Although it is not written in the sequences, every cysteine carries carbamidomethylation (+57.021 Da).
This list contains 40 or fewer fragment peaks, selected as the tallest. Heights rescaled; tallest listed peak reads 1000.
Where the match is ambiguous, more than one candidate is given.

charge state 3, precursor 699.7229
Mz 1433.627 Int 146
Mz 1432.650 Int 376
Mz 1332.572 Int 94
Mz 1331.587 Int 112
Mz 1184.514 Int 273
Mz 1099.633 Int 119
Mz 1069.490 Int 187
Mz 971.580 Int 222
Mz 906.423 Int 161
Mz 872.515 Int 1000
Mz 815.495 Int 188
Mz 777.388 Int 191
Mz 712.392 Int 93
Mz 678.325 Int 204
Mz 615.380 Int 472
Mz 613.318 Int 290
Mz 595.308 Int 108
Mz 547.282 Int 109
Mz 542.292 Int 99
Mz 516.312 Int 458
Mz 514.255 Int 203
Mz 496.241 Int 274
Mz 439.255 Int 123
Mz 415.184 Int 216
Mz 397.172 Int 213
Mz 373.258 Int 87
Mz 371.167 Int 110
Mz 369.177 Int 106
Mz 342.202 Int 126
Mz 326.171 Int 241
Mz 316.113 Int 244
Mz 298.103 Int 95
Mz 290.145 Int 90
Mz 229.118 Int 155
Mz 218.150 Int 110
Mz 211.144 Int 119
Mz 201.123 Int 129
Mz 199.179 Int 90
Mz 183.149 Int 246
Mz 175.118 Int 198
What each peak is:
218.15 y2 +AK
516.31 y5 +GQI
615.38 y6 +V
815.50 y8 +SL
872.52 y9 +G
971.58 y10 +V
1099.63 y12 +GA
316.11 b3 +EGE
415.18 b4 +V
514.26 b5 +V
613.32 b6 +V
712.39 b7 +V
201.12 y2-NH3
298.10 b3-H2O
397.17 b4-H2O
496.24 b5-H2O
595.31 b6-H2O
229.12 int(EV)
Possible sequences:
1. EGEVVVVSGAAGAVGSLVGQIAK (99%)
Modified residues: none; Formula: C91H157N25O31; Calculated monoisotopic mass: 2096.1477 Da; Mass error: -0.4 ppm; Share of listed intensity explained: 57%; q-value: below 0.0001; From protein: Prostaglandin reductase 1 (g.15694, A0A1B6H016); Protein positions: 150-172; Neutral mass: 2096.147 Da
Probable co-eluting peptide: IPIDLLTFDYEVMKEDR/3 at m/z 699.69, with y1 175.12, b2 211.14, y2 290.15, b4 439.26, y4 547.28, y5 678.33, y6 777.39, y8 1069.49, y10 1331.59

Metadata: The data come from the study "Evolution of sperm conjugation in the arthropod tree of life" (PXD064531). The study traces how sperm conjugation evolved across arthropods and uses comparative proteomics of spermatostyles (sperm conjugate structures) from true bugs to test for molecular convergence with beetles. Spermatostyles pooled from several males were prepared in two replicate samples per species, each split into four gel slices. The sample: organism: Cuerna striata; material: spermatostyles (pooled from several males); extract: SDS-PAGE gel slice, in-gel tryptic digest; fraction: gel slice 2. The enzyme used for digestion was trypsin. What were the spectra measured on? Orbitrap Fusion Lumos.